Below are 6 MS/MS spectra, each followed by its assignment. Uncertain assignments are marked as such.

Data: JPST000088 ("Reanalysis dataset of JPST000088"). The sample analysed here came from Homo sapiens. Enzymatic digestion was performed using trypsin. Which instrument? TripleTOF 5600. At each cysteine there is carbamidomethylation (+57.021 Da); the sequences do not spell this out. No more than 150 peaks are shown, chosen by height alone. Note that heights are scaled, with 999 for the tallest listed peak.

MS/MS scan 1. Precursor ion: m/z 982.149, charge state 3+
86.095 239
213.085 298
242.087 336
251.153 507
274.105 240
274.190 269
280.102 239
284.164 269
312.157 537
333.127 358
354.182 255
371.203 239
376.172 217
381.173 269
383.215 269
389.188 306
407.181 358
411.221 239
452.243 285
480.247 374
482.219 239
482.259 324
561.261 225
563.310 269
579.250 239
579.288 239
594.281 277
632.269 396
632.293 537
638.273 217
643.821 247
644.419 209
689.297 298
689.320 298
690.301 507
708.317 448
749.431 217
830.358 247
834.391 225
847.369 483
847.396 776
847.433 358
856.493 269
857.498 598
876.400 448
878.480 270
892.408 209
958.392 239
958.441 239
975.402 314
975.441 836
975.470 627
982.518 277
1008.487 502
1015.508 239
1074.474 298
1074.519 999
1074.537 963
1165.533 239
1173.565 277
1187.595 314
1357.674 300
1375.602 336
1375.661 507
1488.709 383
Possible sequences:
1) TACFVEPAPDVVAVLDSVVQGTGPACER | 90%
Intensity explained: 35%
Bond coverage: 11 of 27
Taxon: Homo sapiens
Peaks accounted for: y10+ 1074.519; y9+ 975.441; int. PDV 312.157; y5+ 632.293; b6-H2O+ 690.301; y8+ 847.369; b8+ 876.400; y14+ 1488.709; int. PAPDV 480.247; b3+ 333.127; y13+ 1375.602; int. PDVVA 482.259; y6+ 689.297; y11+ 1173.565; int. PAPD 381.173; y8-NH3+ 830.358; b5+ 579.250; Imm-L/I 86.095; int. PDVV 411.221; y9-NH3+ 958.392

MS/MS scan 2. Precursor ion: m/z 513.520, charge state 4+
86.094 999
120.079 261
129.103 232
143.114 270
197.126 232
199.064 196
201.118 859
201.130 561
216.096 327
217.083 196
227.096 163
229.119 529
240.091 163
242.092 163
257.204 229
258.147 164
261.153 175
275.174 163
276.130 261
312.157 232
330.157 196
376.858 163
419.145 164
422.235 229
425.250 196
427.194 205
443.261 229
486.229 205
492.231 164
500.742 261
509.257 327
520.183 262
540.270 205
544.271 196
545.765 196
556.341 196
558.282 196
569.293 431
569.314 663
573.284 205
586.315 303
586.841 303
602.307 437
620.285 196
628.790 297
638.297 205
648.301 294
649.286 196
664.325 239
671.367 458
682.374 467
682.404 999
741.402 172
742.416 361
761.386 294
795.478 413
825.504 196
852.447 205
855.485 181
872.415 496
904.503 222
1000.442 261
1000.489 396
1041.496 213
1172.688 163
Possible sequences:
1) SQMQHFLQQQIIFFQK | 99%
Intensity explained: 34%
Bond coverage: 8 of 15
Taxon: Homo sapiens
Peaks accounted for: Imm-L/I 86.094; y5+ 682.404; y4+ 569.314; b7+ 872.415; y6+ 795.478; b8+ 1000.489; b2+ 216.096; precursor-NH3++++ 509.257; b10++ 628.790; Imm-F 120.079; b8++ 500.742; y1-H2O+ 129.103; y3+ 422.235; b10-NH3++ 620.285; y2-NH3+ 258.147; b8-NH3++ 492.231; y2+ 275.174

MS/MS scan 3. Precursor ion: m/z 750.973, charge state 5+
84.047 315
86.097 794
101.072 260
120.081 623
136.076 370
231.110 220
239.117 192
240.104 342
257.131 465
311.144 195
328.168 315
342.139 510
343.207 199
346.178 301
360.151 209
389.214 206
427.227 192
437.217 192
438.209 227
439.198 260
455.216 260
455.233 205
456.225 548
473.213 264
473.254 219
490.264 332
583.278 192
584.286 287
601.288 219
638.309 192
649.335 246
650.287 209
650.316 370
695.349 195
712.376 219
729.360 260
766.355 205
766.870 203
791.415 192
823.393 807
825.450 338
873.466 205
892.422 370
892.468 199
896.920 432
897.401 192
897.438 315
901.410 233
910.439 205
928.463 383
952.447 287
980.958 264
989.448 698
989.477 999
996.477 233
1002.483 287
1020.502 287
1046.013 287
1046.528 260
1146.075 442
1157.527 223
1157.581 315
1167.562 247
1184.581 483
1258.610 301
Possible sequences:
1) EETLQQQAQQLYSLLGQFNCLTHQLECTQNK | 90%
Intensity explained: 39%
Bond coverage: 13 of 30
Taxon: Homo sapiens
Peaks accounted for: y13++ 823.393; Imm-L/I 86.097; y16++ 989.448; Imm-F 120.081; b10+ 1184.581; y14++ 896.920; Imm-Y 136.076; y7+ 892.422; y4+ 490.264; y10+ 1258.610; y8-H2O+ 1002.483; y17++ 1046.013; Imm-Q 101.072; b4-H2O+ 455.216; y7-NH3++ 438.209; y9+ 1157.527; b5+ 601.288; y5+ 650.287; y3+ 389.214; y12++ 766.355; b8-H2O+ 910.439; b5-H2O+ 583.278

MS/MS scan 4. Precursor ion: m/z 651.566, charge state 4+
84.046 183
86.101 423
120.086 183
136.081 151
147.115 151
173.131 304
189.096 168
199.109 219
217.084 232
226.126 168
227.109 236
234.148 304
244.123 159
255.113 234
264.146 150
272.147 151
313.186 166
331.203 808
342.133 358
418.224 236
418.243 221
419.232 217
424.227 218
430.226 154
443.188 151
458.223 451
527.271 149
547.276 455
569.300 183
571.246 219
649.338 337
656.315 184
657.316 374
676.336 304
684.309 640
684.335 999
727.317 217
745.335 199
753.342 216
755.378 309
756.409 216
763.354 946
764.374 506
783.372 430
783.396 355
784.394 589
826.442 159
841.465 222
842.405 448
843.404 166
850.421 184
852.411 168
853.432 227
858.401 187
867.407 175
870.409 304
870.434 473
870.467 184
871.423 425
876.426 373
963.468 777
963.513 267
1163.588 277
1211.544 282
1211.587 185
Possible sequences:
1) DRWPEVSPEDTQSLSLSEESPSK | 99%
Intensity explained: 42%
Bond coverage: 14 of 22
Taxon: Homo sapiens
Peaks accounted for: y7+ 763.354; y3+ 331.203; y9+ 963.468; b5+ 684.309; y5+ 547.276; b3+ 458.223; b6+ 783.372; y8+ 876.426; int. PED 342.133; y2+ 234.148; b7+ 870.409; b10+ 1211.544; y11+ 1163.588; y4+ 418.224; b2-NH3+ 255.113; y7-H2O+ 745.335; y16-H2O++ 858.401; Imm-E-H2O 84.046; y16++ 867.407; b7-H2O+ 852.411; y3-H2O+ 313.186; a3+ 430.226; y1+ 147.115

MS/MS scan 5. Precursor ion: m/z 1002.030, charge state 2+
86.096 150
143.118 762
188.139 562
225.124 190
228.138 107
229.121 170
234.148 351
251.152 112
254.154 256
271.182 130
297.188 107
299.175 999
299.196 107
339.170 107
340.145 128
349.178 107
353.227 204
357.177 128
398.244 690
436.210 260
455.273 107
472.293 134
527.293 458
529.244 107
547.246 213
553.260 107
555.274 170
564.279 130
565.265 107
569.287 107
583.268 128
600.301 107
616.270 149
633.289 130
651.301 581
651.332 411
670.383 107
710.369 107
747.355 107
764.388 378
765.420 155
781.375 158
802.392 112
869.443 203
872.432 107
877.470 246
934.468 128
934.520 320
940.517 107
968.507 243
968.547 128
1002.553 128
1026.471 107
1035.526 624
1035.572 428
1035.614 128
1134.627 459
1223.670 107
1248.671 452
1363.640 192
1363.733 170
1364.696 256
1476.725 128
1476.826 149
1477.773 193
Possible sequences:
1) LQRELEAQRAGFGAEAEK | 60%
Peaks accounted for: b3+ 398.244; y10+ 1035.526; b4+ 527.293; b14++ 764.388; b8+ 968.507; y13+ 1363.640; b2-NH3+ 225.124; Imm-L/I 86.096; y14+ 1476.725; a8+ 940.517; y16-H2O++ 872.432

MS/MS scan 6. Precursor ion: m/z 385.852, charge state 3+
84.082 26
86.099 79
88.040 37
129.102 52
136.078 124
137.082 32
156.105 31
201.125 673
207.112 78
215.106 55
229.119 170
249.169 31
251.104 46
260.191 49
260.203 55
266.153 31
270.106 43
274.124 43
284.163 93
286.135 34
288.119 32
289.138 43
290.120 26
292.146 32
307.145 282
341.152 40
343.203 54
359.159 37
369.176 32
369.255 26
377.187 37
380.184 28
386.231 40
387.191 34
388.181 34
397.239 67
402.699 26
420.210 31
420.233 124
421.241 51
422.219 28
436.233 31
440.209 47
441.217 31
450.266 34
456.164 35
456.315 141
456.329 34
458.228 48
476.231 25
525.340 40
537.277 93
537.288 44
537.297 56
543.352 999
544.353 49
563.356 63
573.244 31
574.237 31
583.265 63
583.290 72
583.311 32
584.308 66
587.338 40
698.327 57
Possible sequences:
1) VDATADYICK | 90%
Intensity explained: 26%
Bond coverage: 6 of 9
Taxon: Homo sapiens
Peaks accounted for: y2+ 307.145; y3+ 420.233; Imm-Y 136.078; Imm-L/I 86.099; y4+ 583.290; y5+ 698.327; b2+ 215.106; y1-H2O+ 129.102; b5+ 458.228; b5-H2O+ 440.209; y5-NH3++ 341.152; Imm-D 88.040; int. DATA 359.159; b3+ 286.135; y4++ 292.146; Imm-Y isotope 137.082; int. DAT 288.119; b4-H2O+ 369.176; b6+ 573.244; y2-NH3+ 290.120; Imm-K-NH3 84.082